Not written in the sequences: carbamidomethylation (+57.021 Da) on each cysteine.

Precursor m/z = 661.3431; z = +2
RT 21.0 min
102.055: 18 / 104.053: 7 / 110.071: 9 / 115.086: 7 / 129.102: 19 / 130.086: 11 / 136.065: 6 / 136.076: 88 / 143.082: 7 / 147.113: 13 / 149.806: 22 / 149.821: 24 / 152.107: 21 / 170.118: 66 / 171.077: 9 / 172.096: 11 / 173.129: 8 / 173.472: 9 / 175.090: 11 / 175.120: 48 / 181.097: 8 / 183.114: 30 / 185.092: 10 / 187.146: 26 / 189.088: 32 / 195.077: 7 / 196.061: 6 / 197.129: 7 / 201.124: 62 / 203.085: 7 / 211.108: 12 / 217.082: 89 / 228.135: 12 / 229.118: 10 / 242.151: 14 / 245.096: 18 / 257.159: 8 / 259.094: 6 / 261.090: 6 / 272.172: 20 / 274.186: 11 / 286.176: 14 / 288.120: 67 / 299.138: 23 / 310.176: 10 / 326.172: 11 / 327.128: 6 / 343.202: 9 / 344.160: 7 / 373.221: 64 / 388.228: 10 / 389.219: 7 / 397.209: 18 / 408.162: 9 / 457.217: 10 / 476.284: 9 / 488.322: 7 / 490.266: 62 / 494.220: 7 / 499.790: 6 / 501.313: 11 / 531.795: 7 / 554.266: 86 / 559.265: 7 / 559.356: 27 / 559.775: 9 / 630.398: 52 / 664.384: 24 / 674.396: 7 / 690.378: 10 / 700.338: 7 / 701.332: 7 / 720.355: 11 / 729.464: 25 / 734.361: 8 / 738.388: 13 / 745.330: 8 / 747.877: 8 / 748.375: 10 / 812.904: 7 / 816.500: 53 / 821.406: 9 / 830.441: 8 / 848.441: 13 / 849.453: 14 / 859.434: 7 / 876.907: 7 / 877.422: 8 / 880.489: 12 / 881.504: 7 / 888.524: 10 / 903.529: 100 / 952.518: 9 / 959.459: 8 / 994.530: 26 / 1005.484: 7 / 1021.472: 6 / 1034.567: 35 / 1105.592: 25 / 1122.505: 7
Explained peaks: 102.055: Imm-E, 104.053: Imm-M, 175.120: y1, 189.088: a2, 217.082: b2, 242.151: VAA internal, 257.159: y2-NH3, 274.186: y2, 288.120: b3, 488.322: y3, 559.356: y4, 630.398: y5, 729.464: y6, 745.330: b8-H2O, 816.500: y7, 903.529: y8, 1034.567: y9, 1105.592: y10
Peptide candidates:
#1 SEAMSSVAAK(+86.04)VR (90%)
PTMs: hydroxyisobutyrylation on K10
Calculated monoisotopic mass: 1320.6708 Da
Precursor error: +0.7 ppm
Explained intensity: 33%
Bond coverage: 10 of 11
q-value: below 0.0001
From protein: NMDA receptor synaptonuclear signaling and neuronal migration factor (Nsmf, Q99NF2)
Residues: 13-24
Protein's organism: Mus musculus
Measured neutral mass: 1320.672 Da
Order taken from the database: S1-E2

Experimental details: Source organism: Mus musculus. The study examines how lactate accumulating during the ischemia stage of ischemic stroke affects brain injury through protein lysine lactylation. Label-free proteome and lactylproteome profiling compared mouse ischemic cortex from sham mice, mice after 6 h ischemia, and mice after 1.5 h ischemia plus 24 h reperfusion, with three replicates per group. Protein cleavage by trypsin. Spectra were acquired by HCD fragmentation; the instrument was Q Exactive Plus.